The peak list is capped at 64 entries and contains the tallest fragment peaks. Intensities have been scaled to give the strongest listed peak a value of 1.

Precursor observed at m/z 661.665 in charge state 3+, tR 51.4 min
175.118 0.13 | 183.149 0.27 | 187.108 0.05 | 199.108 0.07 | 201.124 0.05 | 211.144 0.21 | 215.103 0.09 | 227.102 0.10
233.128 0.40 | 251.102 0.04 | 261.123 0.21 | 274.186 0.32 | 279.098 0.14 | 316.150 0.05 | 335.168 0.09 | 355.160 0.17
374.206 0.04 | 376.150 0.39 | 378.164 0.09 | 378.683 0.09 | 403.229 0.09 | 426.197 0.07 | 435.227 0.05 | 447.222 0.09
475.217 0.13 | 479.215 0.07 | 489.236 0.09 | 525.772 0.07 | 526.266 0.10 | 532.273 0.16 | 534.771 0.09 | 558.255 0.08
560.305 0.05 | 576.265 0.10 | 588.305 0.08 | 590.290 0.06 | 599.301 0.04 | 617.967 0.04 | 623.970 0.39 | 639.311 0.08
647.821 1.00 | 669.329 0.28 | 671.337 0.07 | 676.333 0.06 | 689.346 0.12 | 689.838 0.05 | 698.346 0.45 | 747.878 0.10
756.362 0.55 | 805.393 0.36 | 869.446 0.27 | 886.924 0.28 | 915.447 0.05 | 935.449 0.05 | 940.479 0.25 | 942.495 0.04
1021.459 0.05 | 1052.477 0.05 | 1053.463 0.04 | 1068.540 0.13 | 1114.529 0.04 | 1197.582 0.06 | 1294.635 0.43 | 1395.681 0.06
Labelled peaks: 175.118: y1 +R, 274.186: y2 +V, 403.229: y3 +E, 532.273: y4 +E, 669.329: y5 +H, 335.168: y5^2, 756.362: y6 +S, 378.683: y6^2, 869.446: y7 +L, 435.227: y7^2, 940.479: y8 +A, 1068.540: y9 +Q, 534.771: y9^2, 1197.582: y10 +E, 599.301: y10^2, 1294.635: y11 +P, 647.821: y11^2, 1395.681: y12 +T, 698.346: y12^2, 747.878: y13^2 +V, 805.393: y14^2 +D, 886.924: y15^2 +Y, 935.449: y16^2 +P, 623.970: y16^3, 211.144: b2 +LP, 374.206: b3 +Y, 489.236: b4 +D, 588.305: b5 +V, 689.346: b6 +T, 915.447: b8 +PE, 1114.529: b10 +QA, 525.772: y9-H2O^2, 526.266: y9-NH3^2, 590.290: y10-H2O^2, 639.311: y11-NH3^2, 689.838: y12-NH3^2, 671.337: b6-H2O, 183.149: a2, 560.305: a5, 187.108: int(DV-CO), 199.108: int(TP), 201.124: int(VT), 215.103: int(DV), 227.102: int(PE), 233.128: int(PY-CO), 251.102: int(YD-CO), 261.123: int(PY), 279.098: int(YD), 316.150: int(DVT), 355.160: int(PEQ), 376.150: int(PYD), 378.164: int(YDV), 426.197: int(PEQA), 475.217: int(PYDV), 479.215: int(YDVT), 576.265: int(PYDVT)
Suggested sequence: LPYDVTPEQALSHEEVR, high, 99%
Modifications: none
Formula: C87H135N23O30
Matched intensity: 96%
Taxon: Bos taurus
Neutral mass: 1981.973 Da

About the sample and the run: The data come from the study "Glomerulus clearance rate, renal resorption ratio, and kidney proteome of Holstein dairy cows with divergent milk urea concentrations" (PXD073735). Organism: Bos taurus. Experimental condition: strain: German Holstein; material: kidney cortex and medulla; medium: total mixed ration, 15% crude protein. The digest was prepared with trypsin. The instrument in this experiment was Q Exactive HF.